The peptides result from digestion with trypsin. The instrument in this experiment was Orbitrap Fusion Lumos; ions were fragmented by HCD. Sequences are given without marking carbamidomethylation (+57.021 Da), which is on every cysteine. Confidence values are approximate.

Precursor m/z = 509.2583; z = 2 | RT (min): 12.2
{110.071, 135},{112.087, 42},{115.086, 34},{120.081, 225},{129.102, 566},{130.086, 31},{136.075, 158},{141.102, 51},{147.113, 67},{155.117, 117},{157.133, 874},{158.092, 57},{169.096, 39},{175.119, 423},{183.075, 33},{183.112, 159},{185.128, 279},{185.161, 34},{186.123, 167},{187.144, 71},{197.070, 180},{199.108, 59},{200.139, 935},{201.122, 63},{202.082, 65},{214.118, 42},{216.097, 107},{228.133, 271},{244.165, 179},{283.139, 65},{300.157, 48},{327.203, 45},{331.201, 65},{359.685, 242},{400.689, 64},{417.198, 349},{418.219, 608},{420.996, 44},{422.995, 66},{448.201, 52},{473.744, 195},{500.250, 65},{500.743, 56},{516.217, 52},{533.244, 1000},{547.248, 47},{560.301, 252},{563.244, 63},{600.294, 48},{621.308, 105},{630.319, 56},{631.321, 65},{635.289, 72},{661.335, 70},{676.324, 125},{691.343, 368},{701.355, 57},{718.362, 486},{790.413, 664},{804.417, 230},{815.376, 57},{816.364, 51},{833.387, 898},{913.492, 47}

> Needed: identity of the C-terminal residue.
R, that is, arginine.

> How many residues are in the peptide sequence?
A total of 9 residues.

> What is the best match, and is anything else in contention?
ALDGKN(deam)GWR
P(correct): 99%
Not ruled out: -

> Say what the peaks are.
112.09	imm. R-17
157.13	a2
158.09	y1-17
175.12	y1
185.13	b2
186.12	int. GK
300.16	b3
359.69	y6^2
417.20	y7^2
418.22	y3
473.74	y8^2
500.25	p-18^2
500.74	p-17^2
516.22	y4-17
533.24	y4
600.29	b6
661.34	y5
718.36	y6
815.38	y7-18
816.36	y7-17
833.39	y7

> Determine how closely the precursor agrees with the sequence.
Calculation gives m/z 509.2592, hence an error of -1.9 ppm.

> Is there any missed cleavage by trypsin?
1 (after K5).

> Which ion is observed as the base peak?
The signal at m/z 533.244 corresponds to y4, namely the last 4 residues (NGWR), charge 1+.